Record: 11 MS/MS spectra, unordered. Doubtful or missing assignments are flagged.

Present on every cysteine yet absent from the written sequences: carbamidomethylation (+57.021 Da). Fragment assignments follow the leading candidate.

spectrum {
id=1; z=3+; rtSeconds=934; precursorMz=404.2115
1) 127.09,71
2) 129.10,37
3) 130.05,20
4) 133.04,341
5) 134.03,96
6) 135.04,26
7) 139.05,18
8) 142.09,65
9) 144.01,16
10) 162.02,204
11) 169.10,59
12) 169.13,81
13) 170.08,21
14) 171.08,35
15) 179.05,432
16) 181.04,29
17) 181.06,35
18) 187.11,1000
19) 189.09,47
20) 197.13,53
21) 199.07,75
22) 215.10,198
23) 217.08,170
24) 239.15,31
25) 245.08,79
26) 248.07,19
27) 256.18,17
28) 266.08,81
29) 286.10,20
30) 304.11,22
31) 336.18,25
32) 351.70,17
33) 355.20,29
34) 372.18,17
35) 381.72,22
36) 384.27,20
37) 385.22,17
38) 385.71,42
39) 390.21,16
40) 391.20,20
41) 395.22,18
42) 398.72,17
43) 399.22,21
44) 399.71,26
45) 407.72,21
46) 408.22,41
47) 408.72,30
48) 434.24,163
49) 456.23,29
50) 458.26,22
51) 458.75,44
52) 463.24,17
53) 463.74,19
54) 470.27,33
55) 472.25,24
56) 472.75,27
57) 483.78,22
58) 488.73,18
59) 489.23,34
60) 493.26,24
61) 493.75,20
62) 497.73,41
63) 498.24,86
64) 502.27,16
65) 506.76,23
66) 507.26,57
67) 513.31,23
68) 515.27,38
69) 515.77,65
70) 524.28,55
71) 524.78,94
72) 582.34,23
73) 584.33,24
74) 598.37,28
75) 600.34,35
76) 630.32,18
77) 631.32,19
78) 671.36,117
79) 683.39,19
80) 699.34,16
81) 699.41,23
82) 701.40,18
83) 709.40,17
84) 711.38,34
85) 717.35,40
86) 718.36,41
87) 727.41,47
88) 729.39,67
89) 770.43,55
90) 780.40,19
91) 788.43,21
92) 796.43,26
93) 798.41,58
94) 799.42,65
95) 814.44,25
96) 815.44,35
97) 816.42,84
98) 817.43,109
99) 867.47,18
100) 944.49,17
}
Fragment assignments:
ion	m/z
y4	456.23
y5 +K	584.33
y6 +S	671.36
y6++	336.18
y7 +V	770.43
y7++	385.71
y8 +P	867.47
y8++	434.24
y9++ +V	483.78
b2 +DE	245.08
a2	217.08
First choice: DEVPVSKGRHS
Estimated probability: 0.90
Mods: none
Source protein: Uncharacterized protein LOC113494676 isoform X1 (LOC113494676, A0A7E5VKP1)

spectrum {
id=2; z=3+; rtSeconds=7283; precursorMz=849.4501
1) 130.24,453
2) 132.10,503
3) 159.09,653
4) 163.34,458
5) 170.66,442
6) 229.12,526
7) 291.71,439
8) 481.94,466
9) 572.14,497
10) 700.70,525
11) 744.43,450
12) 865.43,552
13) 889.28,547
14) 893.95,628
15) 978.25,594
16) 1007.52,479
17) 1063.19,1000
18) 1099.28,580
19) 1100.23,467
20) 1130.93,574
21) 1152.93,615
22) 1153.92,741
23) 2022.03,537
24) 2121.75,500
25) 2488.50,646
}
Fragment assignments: nothing assigned
First choice: no confident match

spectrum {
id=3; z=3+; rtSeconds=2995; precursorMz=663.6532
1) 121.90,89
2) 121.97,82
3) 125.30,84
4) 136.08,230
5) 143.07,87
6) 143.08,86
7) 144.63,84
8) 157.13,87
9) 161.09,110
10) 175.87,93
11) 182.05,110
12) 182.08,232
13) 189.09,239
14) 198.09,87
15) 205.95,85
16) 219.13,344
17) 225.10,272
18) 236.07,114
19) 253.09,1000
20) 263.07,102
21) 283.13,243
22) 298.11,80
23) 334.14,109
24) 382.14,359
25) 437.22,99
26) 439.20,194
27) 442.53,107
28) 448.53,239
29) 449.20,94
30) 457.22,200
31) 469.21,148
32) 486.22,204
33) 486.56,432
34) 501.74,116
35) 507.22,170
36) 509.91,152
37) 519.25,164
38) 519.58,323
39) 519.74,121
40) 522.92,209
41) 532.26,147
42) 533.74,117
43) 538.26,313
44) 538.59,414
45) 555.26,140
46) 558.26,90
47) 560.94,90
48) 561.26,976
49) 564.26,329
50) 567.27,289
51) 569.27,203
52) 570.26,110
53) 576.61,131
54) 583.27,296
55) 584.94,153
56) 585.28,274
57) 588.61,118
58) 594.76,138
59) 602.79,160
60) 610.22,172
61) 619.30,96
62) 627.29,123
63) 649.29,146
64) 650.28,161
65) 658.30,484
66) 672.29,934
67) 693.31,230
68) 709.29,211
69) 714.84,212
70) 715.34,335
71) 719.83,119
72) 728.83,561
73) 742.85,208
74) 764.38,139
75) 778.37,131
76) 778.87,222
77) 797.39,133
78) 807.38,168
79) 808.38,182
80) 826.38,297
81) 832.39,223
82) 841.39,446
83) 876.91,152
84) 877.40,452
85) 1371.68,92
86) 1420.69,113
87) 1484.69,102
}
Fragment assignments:
ion	m/z
y2 +LS	219.13
b2 +DH	253.09
b3 +E	382.14
b6 +GGN	610.22
b7 +V	709.29
b13++	672.29
b14++ +L	728.83
b15++ +V	778.37
b12-H2O++	594.76
b14-H2O++	719.83
b17-H2O++	841.39
b18-H2O++	876.91
b18-NH3++	877.40
a2	225.10
b15++ M+1	778.87
First choice: DHEGGNVSAHTTHLVGSALS
Estimated probability: 0.90
Mods: none
Source protein: Citrate synthase (LOC113496076, A0A7E5VS57)

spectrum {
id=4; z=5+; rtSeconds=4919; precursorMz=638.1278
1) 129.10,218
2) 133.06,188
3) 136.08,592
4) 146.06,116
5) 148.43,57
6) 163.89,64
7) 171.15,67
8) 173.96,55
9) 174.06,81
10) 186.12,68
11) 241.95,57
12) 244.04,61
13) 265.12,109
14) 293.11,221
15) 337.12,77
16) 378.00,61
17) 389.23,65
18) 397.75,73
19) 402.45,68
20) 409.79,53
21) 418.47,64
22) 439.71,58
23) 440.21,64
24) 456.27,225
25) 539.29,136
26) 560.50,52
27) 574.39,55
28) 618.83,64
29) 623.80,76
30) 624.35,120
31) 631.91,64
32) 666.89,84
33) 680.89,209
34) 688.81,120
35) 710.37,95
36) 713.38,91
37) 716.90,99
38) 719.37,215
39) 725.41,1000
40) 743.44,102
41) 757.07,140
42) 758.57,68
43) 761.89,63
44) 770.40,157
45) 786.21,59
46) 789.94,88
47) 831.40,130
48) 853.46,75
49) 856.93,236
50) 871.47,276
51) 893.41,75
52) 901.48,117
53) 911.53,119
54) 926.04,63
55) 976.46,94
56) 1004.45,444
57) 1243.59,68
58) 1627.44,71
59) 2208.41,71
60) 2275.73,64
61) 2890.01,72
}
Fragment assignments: nothing assigned
First choice: none found

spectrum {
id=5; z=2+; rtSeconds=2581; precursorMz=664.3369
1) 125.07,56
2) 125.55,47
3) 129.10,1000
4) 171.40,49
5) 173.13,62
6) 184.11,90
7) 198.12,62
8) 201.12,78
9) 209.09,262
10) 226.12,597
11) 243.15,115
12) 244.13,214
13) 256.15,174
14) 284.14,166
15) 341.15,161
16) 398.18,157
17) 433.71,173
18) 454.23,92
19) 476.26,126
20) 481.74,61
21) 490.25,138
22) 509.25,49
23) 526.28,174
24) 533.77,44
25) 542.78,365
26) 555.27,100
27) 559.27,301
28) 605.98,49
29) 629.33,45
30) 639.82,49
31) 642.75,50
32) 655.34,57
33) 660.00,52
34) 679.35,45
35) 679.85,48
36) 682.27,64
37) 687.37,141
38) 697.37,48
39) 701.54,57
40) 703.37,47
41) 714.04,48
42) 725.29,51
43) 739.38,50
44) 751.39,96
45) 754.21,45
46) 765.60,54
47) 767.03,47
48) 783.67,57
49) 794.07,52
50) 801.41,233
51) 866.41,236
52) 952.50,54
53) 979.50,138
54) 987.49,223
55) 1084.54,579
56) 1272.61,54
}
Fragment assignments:
ion	m/z
y6	559.27
y7 +K	687.37
y8 +N	801.41
y9 +W	987.49
y10 +P	1084.54
y10++	542.78
b2 +DK	244.13
b10++	555.27
y2-H2O	201.12
y10-H2O++	533.77
b2-H2O	226.12
b4-H2O	509.25
b6-H2O	751.39
internal-NK	243.15
internal-PW-CO	256.15
internal-PW	284.14
internal-PGAD	341.15
internal-PWN	398.18
internal-PGADI	454.23
internal-KPWN	526.28
First choice: DKPWNKPGADIS
Estimated probability: 0.99
Mods: none
Source protein: Pre-mRNA 3'-end-processing factor FIP1 (LOC113492887, A0A7E5VDM3)

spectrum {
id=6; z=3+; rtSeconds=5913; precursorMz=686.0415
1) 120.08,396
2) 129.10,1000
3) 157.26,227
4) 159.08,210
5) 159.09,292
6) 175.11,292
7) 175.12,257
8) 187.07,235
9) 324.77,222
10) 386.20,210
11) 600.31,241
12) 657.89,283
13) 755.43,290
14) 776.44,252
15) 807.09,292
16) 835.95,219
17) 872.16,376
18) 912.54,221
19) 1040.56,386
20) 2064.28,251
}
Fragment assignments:
ion	m/z
y2 +VG	175.11
y4 +PN	386.20
b7	755.43
b10 +VGE	1040.56
b16++	835.95
immonium F	120.08
First choice: DILKGDLVGEFGNAKIPNVG
Estimated probability: 0.60
Lower-ranked matches: something unlisted (0.40)

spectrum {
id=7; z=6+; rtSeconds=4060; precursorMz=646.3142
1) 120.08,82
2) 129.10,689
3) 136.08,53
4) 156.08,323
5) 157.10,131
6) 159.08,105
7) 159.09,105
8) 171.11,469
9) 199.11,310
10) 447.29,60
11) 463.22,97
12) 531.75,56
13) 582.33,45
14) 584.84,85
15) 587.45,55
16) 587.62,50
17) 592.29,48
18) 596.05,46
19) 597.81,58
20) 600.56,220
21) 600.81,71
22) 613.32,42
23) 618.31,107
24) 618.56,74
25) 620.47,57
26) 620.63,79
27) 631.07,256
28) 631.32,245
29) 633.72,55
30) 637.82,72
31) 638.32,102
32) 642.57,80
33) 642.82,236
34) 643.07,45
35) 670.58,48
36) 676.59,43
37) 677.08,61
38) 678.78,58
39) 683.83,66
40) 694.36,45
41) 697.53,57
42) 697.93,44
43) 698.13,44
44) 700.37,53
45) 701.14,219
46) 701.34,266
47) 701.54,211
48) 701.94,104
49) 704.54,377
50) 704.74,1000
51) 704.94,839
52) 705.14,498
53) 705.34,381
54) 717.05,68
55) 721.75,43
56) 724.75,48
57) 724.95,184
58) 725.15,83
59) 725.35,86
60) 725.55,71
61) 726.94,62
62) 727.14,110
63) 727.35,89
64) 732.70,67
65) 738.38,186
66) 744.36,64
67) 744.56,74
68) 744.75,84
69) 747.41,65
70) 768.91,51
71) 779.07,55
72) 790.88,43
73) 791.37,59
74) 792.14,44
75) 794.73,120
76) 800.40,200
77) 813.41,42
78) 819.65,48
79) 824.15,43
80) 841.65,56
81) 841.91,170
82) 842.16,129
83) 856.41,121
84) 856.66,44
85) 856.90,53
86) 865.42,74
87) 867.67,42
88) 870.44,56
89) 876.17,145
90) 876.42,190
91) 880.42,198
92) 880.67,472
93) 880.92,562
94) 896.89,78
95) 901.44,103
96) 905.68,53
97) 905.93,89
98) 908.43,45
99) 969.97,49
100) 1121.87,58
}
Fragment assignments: nothing assigned
First choice: no reliable match

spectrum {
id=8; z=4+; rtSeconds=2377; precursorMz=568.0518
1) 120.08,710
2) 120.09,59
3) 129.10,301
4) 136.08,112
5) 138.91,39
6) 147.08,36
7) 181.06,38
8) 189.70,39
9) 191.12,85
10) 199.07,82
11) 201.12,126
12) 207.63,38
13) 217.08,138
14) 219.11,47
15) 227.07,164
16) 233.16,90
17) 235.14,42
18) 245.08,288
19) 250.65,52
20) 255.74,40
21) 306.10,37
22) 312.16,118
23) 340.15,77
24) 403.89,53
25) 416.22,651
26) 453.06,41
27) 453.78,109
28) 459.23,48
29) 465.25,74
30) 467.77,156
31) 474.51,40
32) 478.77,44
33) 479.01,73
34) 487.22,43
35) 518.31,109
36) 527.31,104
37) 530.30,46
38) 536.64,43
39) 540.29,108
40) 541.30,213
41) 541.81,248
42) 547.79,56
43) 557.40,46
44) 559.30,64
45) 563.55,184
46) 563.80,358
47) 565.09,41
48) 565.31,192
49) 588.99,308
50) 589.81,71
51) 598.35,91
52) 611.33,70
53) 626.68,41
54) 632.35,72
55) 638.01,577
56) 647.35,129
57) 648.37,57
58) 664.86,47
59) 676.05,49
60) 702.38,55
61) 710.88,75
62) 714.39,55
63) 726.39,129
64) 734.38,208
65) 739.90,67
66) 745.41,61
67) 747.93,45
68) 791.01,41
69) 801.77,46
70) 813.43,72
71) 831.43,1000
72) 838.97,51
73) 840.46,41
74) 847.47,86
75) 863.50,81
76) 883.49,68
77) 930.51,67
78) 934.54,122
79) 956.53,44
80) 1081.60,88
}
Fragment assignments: nothing assigned
First choice: unknown

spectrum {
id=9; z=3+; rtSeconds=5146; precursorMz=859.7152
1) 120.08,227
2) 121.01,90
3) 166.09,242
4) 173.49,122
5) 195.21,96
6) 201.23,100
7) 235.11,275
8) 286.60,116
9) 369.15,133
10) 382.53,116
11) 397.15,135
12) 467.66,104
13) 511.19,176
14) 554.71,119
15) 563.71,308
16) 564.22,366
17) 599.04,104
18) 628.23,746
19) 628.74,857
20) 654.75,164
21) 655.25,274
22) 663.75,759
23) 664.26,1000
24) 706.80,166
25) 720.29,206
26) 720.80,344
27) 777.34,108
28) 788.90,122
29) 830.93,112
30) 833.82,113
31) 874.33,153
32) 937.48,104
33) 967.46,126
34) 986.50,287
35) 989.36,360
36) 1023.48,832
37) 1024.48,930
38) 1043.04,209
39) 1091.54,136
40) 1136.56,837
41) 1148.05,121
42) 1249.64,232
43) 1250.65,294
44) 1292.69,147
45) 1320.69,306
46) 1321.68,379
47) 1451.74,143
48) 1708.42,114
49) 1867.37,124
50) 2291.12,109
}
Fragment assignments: nothing assigned
First choice: no peptide assigned

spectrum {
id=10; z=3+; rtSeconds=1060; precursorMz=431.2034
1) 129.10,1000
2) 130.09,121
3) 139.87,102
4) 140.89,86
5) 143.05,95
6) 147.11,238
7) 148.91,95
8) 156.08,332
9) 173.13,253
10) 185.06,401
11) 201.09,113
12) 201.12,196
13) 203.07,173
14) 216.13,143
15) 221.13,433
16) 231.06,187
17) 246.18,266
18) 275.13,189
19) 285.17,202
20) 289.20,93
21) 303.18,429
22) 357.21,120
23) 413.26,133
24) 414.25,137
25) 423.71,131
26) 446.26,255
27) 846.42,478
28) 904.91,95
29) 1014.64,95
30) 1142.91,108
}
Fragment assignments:
ion	m/z
y1 +K	147.11
y2 +V	246.18
y4 +AE	446.26
y8	846.42
y8++	423.71
b2 +DD	231.06
y1-H2O	129.10
y1-NH3	130.09
y3-H2O	357.21
a2	203.07
First choice: DDSKPDSTAEVK
Estimated probability: 0.90
Mods: none
Source protein: Histone-lysine N-methyltransferase 2C-like (LOC113500809, A0A7E5W9Z4)

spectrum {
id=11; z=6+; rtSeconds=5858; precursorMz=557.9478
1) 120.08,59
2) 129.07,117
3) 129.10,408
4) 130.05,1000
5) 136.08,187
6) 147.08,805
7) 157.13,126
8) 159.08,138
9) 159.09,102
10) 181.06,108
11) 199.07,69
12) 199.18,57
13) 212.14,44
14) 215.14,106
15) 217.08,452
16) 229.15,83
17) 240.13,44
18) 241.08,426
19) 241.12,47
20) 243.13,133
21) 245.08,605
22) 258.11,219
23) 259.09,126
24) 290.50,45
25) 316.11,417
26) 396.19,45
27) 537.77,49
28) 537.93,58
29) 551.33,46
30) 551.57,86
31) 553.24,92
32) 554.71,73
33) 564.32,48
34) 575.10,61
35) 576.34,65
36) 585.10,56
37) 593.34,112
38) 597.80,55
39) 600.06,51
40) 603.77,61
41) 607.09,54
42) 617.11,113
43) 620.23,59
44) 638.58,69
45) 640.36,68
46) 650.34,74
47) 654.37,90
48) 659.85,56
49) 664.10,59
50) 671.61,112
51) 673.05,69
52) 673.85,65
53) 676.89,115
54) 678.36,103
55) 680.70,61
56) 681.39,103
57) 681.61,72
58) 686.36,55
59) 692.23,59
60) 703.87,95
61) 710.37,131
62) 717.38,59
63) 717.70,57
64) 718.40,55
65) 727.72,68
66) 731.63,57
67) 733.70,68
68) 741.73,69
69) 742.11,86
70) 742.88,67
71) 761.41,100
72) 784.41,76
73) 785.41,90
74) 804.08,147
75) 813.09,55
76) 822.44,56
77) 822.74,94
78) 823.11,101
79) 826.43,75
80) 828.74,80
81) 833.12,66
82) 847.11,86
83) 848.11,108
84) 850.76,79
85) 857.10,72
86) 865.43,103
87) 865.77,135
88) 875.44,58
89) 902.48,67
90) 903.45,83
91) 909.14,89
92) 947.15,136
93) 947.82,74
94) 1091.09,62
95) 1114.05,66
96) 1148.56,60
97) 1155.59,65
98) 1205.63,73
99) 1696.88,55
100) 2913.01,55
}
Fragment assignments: nothing assigned
First choice: none found

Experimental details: The biological source of the sample is Trichoplusia ni. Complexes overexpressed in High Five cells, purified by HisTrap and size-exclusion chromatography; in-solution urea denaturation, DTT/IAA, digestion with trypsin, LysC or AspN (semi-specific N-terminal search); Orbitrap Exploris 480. Conditions of this sample: strain: High Five cells; material: purified recombinant human UBR4/KCMF1/CALM1 complex with copurified insect proteins; extract: HisTrap affinity and size-exclusion purification. Peptides were produced with Asp-N as the protease. Instrument = Orbitrap Exploris 480; fragmentation = HCD.